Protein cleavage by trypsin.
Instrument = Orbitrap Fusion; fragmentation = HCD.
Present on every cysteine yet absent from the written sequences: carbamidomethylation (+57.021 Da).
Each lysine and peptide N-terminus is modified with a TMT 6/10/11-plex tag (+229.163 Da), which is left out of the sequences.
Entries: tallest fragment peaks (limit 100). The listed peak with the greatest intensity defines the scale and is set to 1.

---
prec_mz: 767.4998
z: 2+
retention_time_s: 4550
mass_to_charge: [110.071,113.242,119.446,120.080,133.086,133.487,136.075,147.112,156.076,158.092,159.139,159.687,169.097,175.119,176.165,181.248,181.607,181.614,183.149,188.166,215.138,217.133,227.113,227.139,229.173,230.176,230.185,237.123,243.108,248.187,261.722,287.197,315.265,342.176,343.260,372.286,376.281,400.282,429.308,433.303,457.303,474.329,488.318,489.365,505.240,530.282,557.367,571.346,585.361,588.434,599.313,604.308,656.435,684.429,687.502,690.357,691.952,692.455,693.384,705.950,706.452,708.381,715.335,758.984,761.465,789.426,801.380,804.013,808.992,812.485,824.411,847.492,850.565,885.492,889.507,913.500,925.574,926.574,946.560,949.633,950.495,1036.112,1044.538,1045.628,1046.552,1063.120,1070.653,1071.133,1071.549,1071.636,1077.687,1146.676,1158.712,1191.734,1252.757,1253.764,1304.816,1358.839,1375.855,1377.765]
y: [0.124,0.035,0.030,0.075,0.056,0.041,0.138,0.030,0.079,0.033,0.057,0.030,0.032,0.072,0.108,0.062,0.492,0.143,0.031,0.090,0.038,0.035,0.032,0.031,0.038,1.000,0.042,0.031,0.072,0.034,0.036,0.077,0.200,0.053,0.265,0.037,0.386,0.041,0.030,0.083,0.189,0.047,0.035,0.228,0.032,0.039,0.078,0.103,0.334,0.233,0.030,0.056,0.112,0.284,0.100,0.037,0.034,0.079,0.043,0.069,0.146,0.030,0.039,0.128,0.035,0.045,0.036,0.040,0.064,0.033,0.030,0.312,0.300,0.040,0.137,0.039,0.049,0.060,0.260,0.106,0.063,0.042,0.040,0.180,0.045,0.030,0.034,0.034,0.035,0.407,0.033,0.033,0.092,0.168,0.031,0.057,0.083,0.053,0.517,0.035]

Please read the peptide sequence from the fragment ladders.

Precursor m/z 767.4998, charge 2+, neutral mass 1532.985 Da.

The y series is read from the C-terminus and starts from water plus a proton (19.018):
y1 376.281: +357.263 = K(+229.16)
y2 489.365: +113.084 = L/I
y3 588.434: +99.069 = V
y4 687.502: +99.068 = V
y5 850.565: +163.063 = Y
y6 949.633: +99.068 = V
y7 1077.687: +128.054 = Q
y8 1191.734: +114.047 = N
Taking the last y ion from MH+ leaves 342.26 = L/I with the terminal +229.16

b series, N-terminal residue first, counted from a proton (1.007):
b1 343.260: +342.253 = L/I with the terminal +229.16
b2 457.303: +114.043 = N
b3 585.361: +128.058 = Q
b4 684.429: +99.068 = V
b5 847.492: +163.063 = Y
b6 946.560: +99.068 = V
b7 1045.628: +99.068 = V
b8 1158.712: +113.084 = L/I
Delta mass, final b ion to full peptide (MH+ minus water): 357.27 = K(+229.16)

Matched to INQVYVVLK, 1532.970 Da calc. Telling L from I takes more than these masses.

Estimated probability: 99%
Assignments:
mz,ion
376.281,y1
489.365,y2
588.434,y3
687.502,y4
850.565,y5
949.633,y6
1077.687,y7
1191.734,y8
343.260,b1
457.303,b2
585.361,b3
684.429,b4
847.492,b5
946.560,b6
1045.628,b7
1158.712,b8
315.265,a1
429.308,a2
557.367,a3
656.435,a4
758.984,p-NH3++
342.176,int(NQV)
505.240,int(NQVY)
136.075,Imm-Y